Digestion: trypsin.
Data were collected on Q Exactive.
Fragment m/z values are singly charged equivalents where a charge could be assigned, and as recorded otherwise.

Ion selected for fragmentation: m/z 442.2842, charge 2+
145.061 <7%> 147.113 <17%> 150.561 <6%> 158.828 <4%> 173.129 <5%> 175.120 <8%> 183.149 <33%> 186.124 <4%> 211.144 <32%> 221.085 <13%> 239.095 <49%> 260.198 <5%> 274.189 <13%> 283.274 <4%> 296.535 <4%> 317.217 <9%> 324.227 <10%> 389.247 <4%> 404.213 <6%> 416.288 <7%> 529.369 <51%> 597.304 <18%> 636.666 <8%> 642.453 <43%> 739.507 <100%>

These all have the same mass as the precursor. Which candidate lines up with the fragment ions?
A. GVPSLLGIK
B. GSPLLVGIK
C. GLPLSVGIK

GSPLLVGIK, listed as B.

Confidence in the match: 99%
Ion assignments:
y1: 147.11
y2: 260.20
y3: 317.22
y4: 416.29
y5: 529.37
y6: 642.45
y7: 739.51
b2: 145.06
internal PL-CO: 183.15
internal PL: 211.14
internal PLL: 324.23